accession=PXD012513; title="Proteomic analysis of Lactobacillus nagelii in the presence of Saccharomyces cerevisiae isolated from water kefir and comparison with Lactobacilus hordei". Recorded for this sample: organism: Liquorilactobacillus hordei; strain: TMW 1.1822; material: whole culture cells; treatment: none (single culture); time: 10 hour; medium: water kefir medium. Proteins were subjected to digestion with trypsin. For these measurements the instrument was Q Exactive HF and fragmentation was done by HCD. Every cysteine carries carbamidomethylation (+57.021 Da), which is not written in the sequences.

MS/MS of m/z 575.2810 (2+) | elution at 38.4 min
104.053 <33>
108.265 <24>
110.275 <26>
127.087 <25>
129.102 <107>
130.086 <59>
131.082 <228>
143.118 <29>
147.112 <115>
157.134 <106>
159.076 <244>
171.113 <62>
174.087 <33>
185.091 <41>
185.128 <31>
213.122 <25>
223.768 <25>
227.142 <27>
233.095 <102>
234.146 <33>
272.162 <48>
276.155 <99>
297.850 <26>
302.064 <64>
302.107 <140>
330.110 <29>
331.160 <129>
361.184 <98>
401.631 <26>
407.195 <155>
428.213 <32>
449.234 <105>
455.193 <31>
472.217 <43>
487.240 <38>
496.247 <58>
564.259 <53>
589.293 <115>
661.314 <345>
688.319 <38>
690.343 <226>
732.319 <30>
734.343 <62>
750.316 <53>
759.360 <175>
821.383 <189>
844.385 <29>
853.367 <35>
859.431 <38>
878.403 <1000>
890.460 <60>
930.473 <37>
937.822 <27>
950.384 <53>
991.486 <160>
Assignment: SAIGSNNVMEK
Reliability: 0.99
Modifications: none
Elemental formula: C46H80N14O18S
Mass error: -1.8 ppm
Explained intensity: 54%
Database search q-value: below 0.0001
From protein: Primosomal protein DnaI (BSQ49_07900, A0A3S6QPZ5)
Position in protein: 199-209
Residues the ladder does not order: S1-A2, N6-V8
Assignments:
104.053 <33> [immonium M]
108.265 <24> [?]
110.275 <26> [?]
127.087 <25> [?]
129.102 <107> [y(1)-18]
130.086 <59> [y(1)-17]
131.082 <228> [a(2)]
143.118 <29> [internal IG-28]
147.112 <115> [y(1)]
157.134 <106> [internal AI-28]
159.076 <244> [b(2)]
171.113 <62> [internal IG]
174.087 <33> [?]
185.091 <41> [?]
185.128 <31> [internal AI]
213.122 <25> [?]
223.768 <25> [?]
227.142 <27> [?]
233.095 <102> [?]
234.146 <33> [?]
272.162 <48> [b(3)]
276.155 <99> [y(2)]
297.850 <26> [?]
302.064 <64> [?]
302.107 <140> [?]
330.110 <29> [?]
331.160 <129> [?]
361.184 <98> [?]
401.631 <26> [?]
407.195 <155> [y(3)]
428.213 <32> [?]
449.234 <105> [?]
455.193 <31> [?]
472.217 <43> [?]
487.240 <38> [y(9)-18^2]
496.247 <58> [y(9)^2]
564.259 <53> [?]
589.293 <115> [?]
661.314 <345> [?]
688.319 <38> [?]
690.343 <226> [?]
732.319 <30> [?]
734.343 <62> [y(6)]
750.316 <53> [?]
759.360 <175> [?]
821.383 <189> [y(7)]
844.385 <29> [?]
853.367 <35> [?]
859.431 <38> [?]
878.403 <1000> [y(8)]
890.460 <60> [?]
930.473 <37> [?]
937.822 <27> [?]
950.384 <53> [?]
991.486 <160> [y(9)]